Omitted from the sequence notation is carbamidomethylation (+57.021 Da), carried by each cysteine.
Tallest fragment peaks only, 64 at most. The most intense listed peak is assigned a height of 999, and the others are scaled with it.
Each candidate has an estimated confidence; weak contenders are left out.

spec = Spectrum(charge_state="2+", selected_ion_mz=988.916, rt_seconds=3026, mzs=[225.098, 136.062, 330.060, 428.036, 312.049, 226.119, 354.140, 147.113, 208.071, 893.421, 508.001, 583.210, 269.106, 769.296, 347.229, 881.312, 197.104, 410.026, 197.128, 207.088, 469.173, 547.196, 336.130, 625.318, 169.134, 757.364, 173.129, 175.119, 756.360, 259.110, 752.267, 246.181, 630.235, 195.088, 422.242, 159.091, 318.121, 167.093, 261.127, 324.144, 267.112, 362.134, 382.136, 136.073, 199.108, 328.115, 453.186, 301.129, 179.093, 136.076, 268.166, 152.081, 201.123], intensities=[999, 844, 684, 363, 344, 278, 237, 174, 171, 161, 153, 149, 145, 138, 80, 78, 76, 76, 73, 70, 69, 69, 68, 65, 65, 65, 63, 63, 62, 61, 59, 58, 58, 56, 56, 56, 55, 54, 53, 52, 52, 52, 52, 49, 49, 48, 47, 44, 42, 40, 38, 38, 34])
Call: SHEDNWEWHMYDTVK
Reliability: near certain
Share of listed intensity explained: 40%; Neutral mass: 1975.817 Da; Termini: one end was not made by the enzyme; Order not shown by the fragments: S1-H2, E7-W8, Y11-D12
Assigned peaks: {"147.113": "y1", "246.181": "y2", "347.229": "y3", "625.318": "y5", "756.360": "y6", "893.421": "y7", "225.098": "b2", "354.140": "b3", "469.173": "b4", "583.210": "b5", "769.296": "b6", "207.088": "b2-18", "336.130": "b3-18", "752.267": "b6-17", "881.312": "b7-17", "197.104": "a2", "382.136": "int. HED", "453.186": "int. EWH", "547.196": "int. HMYD", "136.076": "immonium Y", "159.091": "immonium W"}

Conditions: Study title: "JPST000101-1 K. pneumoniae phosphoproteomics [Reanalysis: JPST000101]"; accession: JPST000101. The sample was obtained from Klebsiella pneumoniae. Phosphoproteomics of bacteria using a phosphopeptide enrichment protocol designed to identify over 1000 phosphopeptides from a single bacterial sample, used to define serine/threonine phosphorylation motifs. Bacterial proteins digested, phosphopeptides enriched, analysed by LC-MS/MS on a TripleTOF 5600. Recorded for this sample: extract: phosphopeptide enrichment. Enzymatic digestion was performed using trypsin. For these measurements the instrument was TripleTOF 5600.